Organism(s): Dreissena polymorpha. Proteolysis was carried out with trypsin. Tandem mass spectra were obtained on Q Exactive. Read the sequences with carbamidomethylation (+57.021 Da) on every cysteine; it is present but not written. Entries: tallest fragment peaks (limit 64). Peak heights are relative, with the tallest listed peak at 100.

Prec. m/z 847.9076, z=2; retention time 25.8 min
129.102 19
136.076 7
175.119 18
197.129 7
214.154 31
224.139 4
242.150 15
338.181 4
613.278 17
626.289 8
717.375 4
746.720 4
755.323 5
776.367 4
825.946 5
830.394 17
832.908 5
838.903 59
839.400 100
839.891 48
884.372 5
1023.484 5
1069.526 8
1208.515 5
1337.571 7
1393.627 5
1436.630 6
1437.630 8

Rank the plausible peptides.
{"QIVENAREESSNYR": 0.99}

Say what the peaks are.
175.119 (y1) | 338.181 (y2) | 626.289 (y5) | 755.323 (y6) | 884.372 (y7) | 613.278 (y10²⁺) | 242.150 (b2) | 1069.526 (b9) | 1208.515 (y10-NH3) | 1337.571 (y11-NH3) | 1436.630 (y12-NH3) | 224.139 (b2-H2O) | 214.154 (a2) | 838.903 (precursor-H2O²⁺) | 839.400 (precursor-NH3²⁺) | 136.076 (imm. Y) | 1437.630 (y12-NH3 iso1)

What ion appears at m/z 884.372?
Peak m/z 884.372 -> y7: the last 7 residues (EESSNYR), charge 1+.

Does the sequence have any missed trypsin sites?
Yes; the enzyme missed 1, after R7.